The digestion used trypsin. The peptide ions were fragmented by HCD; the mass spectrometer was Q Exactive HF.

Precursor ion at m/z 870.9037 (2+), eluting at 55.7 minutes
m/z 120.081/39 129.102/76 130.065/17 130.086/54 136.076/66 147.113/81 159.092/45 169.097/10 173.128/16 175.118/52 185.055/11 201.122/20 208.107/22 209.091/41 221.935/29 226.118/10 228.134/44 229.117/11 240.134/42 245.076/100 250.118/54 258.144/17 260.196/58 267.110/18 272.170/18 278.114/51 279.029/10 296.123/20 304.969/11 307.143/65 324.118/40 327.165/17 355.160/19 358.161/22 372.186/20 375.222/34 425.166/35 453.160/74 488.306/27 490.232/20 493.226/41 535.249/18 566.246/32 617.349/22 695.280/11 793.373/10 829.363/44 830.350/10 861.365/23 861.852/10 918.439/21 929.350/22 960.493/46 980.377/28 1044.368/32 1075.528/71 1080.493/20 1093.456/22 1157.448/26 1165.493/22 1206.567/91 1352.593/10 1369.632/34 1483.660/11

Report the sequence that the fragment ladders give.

The precursor at m/z 870.9037 with charge 2+ has a neutral mass of 1739.793 Da.

y ions: C-terminus first, starting mass water plus a proton (19.018):
y1 147.113: +128.095 = K
y2 260.196: +113.083 = L/I
y3 375.222: +115.026 = D
y4 488.306: +113.084 = L/I
y5 617.349: +129.043 = E
y 960.493: +343.144 = residues not identified by this step
y 1075.528: +115.035 = D
y 1206.567: +131.039 = M
y 1369.632: +163.065 = Y
y 1483.660: +114.028 = N
What is left from the last y ion to MH+: 257.14 = a gap that may be E + K, or R + T (this step gives no order)

From the N-terminus, the b series, with one proton (1.007) as its origin:
b 258.144: +257.137 = a gap that may be E + K, or R + T (this step gives no order)
b 372.186: +114.042 = N
b 535.249: +163.063 = Y

Together the steps give <257.137>NYMD<343.144>ELDLK, with each open stretch written as its mass. Leu and Ile weigh the same, so both are written L.

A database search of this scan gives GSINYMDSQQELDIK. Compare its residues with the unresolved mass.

257.137 = GSI (calculated 257.138)
343.144 = SQQ (calculated 343.149)
The peptide's calculated mass is 1739.804 Da.

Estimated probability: 0.99
Peaks accounted for: y1 +K at 147.11, y2 +I at 260.20, y3 +D at 375.22, y4 +L at 488.31, y5 +E at 617.35, y8 +SQQ at 960.49, y9 +D at 1075.53, y10 +M at 1206.57, y11 +Y at 1369.63, y12 +N at 1483.66, b3 +GSI at 258.14, b4 +N at 372.19, b5 +Y at 535.25, y1-H2O at 129.10, y1-NH3 at 130.09, y11-NH3 at 1352.59, b3-H2O at 240.13, b4-NH3 at 355.16, ELD internal at 358.16, immonium Y at 136.08